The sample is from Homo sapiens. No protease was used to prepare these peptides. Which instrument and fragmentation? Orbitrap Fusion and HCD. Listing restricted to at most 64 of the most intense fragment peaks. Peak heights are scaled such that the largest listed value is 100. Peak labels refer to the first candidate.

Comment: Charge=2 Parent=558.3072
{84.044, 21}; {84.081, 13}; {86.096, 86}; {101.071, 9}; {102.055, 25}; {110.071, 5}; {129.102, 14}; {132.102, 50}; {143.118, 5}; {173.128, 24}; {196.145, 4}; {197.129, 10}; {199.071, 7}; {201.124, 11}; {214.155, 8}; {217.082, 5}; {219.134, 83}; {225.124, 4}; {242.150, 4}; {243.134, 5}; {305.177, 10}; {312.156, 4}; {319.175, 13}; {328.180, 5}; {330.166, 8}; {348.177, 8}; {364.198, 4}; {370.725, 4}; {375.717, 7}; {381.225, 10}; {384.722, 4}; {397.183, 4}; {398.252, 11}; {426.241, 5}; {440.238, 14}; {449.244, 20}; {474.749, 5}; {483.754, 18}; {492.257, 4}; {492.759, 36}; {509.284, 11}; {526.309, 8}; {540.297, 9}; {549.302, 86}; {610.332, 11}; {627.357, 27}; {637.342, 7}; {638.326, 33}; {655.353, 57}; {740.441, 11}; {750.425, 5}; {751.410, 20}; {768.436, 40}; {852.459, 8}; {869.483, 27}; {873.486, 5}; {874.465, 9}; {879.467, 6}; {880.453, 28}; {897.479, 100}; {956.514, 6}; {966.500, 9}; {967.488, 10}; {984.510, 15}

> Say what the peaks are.
84.044 -> Imm-E-18, 86.096 -> Imm-L/I, 101.071 -> a1, 102.055 -> Imm-E, 132.102 -> y1, 199.071 -> ES-18 internal, 201.124 -> y2-18, 214.155 -> a2, 217.082 -> ES internal, 219.134 -> y2, 225.124 -> b2-17, 242.150 -> b2, 243.134 -> EL internal, 319.175 -> b5-18^2+, 328.180 -> b5^2+, 330.166 -> y3-18, 348.177 -> y3, 375.717 -> b6-18^2+, 381.225 -> b3-17, 384.722 -> b6^2+, 398.252 -> b3, 440.238 -> b7-18^2+, 449.244 -> b7^2+, 483.754 -> b8-18^2+, 492.759 -> b8^2+, 509.284 -> b4-17, 526.309 -> b4, 549.302 -> precursor-18^2+, 627.357 -> a5, 637.342 -> b5-18, 638.326 -> b5-17, 655.353 -> b5, 740.441 -> a6, 750.425 -> b6-18, 751.410 -> b6-17, 768.436 -> b6, 869.483 -> a7, 874.465 -> y7, 879.467 -> b7-18, 880.453 -> b7-17, 897.479 -> b7, 956.514 -> a8, 966.500 -> b8-18, 967.488 -> b8-17, 984.510 -> b8

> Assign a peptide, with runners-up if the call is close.
QLRQELESL, 99%

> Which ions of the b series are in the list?
b2, b3, b4, b5, b6, b7 and b8.

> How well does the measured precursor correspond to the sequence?
The theoretical value, m/z 558.3064, yields a relative error of +1.4 ppm.

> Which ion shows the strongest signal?
m/z 897.479 represents b7, namely the first 7 residues (QLRQELE), charge 1+.